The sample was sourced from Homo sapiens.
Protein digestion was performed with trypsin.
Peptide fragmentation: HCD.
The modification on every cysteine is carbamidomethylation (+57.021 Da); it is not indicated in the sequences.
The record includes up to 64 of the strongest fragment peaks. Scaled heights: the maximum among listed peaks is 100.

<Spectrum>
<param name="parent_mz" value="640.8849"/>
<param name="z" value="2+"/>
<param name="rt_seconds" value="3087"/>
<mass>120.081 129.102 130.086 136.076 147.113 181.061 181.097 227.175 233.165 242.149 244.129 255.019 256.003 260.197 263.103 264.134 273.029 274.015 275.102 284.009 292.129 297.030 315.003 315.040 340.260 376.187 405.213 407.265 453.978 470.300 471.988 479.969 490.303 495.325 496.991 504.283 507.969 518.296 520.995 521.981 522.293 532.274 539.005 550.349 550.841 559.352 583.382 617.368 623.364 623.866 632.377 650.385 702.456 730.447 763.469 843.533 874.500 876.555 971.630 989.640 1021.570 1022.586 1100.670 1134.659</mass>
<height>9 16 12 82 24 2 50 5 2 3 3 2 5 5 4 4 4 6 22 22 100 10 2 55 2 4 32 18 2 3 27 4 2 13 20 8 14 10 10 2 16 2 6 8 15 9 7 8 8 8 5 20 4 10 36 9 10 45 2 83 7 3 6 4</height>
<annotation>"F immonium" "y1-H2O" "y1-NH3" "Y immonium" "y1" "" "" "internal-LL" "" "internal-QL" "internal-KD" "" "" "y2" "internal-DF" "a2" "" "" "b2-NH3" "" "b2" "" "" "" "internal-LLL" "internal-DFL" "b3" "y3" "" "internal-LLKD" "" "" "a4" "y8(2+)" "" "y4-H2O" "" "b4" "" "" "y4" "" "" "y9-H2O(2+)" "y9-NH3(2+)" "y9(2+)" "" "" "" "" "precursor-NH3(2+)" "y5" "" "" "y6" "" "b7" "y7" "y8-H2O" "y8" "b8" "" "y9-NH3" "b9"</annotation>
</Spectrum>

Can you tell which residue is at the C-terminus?
Lysine, i.e. K.

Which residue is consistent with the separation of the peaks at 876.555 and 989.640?
The interval measures 113.085 and matches leucine or isoleucine (L/I), residue mass 113.084.

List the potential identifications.
1. YQLLLKDFLK (0.99)

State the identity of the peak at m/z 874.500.
The ion b7 gives the peak at m/z 874.500; it corresponds to the first 7 residues (YQLLLKD), charge 1+.